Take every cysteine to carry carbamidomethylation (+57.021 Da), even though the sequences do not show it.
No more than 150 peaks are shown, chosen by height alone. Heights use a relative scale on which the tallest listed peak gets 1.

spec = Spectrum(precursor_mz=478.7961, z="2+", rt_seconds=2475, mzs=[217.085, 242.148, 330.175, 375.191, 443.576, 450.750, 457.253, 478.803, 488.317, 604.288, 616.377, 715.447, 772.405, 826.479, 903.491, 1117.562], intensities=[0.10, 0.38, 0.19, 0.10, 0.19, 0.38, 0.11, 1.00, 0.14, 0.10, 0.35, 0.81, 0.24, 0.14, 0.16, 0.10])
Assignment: LQVQLSIR
Confidence in the match: very likely
Modified residues: none
Intensity explained: 41%
Bond coverage: 3 of 7
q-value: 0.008
Protein match: Laminin subunit alpha-1 (Lama1, P19137)
Precursor neutral mass: 955.578 Da
Explained peaks: 242.148 [b2], 488.317 [y4], 616.377 [y5], 715.447 [y6], 826.479 [y7-17]

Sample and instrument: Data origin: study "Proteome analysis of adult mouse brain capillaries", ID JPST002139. In terms of species, the sample is from Mus musculus. Brain capillary fractions isolated from single mouse brains and whole brain lysates; trypsin digestion with phase transfer surfactant; nanoLC on TripleTOF, information-dependent acquisition (IDA) and DIA/SWATH for quantification. The proteins were cleaved with trypsin. Instrument of acquisition: TripleTOF 5600.